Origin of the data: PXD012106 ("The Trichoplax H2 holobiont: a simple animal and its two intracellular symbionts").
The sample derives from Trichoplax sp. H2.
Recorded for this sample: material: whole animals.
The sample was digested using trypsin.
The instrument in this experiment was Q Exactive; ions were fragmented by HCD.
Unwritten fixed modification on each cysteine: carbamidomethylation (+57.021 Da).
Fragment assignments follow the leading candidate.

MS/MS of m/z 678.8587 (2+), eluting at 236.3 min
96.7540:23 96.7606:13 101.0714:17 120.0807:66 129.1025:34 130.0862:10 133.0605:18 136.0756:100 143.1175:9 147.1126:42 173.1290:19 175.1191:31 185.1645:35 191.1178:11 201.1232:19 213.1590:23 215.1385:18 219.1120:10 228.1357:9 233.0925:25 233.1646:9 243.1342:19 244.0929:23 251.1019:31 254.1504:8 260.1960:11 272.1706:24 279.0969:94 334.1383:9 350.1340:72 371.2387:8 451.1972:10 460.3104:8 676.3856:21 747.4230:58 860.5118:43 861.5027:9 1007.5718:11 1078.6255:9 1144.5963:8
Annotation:
120.08: F immonium
129.10: y1-H2O
130.09: y1-NH3
136.08: Y immonium
147.11: y1
173.13: int(SL-CO)
191.12: int(AF-CO)
201.12: int(SL)
219.11: int(AF)
251.10: a2
260.20: y2
279.10: b2
334.14: int(DAF)
350.13: b3
460.31: y4
676.39: y6
747.42: y7
860.51: y8
1007.57: y9
Likeliest peptide: YDAFIASESLIK (99%)
PTMs: none | Calculated mass: 1355.6973 Da | Error: +4.1 ppm | Explained intensity: 66% | Backbone bonds with an ion: 8 of 11 | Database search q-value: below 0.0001